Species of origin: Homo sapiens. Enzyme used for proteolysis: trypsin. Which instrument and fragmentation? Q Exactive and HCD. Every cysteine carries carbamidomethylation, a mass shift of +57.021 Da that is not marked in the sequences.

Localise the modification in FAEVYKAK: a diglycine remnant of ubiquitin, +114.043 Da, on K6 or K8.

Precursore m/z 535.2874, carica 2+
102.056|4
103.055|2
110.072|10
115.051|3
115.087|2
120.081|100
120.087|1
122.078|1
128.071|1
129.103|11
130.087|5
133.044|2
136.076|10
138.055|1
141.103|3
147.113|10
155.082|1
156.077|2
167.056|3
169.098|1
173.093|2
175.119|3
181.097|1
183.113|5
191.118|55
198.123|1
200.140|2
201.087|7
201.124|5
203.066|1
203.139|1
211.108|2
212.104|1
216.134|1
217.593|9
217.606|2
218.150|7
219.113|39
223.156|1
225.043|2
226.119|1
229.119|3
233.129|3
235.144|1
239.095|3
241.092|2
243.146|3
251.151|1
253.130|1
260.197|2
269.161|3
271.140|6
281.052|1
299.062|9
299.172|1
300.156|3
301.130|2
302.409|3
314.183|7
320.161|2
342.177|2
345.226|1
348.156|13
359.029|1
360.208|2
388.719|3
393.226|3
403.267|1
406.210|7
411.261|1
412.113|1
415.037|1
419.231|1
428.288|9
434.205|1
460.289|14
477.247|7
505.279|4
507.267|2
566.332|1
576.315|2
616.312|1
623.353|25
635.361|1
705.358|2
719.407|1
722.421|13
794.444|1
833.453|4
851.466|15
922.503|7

Supporting ion data: y(1) at 147.113 and y(2) at 218.150. Fit: K6, not K8. K6 is the modified position, so the peptide reads FAEVYK[+114.0429]AK.

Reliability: secure
Matched peaks:
- 102.056: imm E
- 120.081: imm F
- 129.103: y(1)-H2O
- 130.087: y(1)-NH3
- 136.076: imm Y
- 147.113: y(1)
- 173.093: internal AE-CO
- 191.118: a(2)
- 200.140: y(2)-H2O
- 201.087: internal AE
- 201.124: y(2)-NH3
- 211.108: internal EV-H2O
- 218.150: y(2)
- 219.113: b(2)
- 229.119: internal EV
- 300.156: internal AEV
- 314.183: internal K[+114.0429]A
- 320.161: a(3)
- 348.156: b(3)
- 406.210: internal YK[+114.0429]
- 460.289: y(3)
- 477.247: internal YK[+114.0429]A
- 505.279: internal VYK[+114.0429]
- 576.315: internal VYK[+114.0429]A
- 623.353: y(4)
- 722.421: y(5)
- 833.453: y(6)-H2O
- 851.466: y(6)
- 922.503: y(7)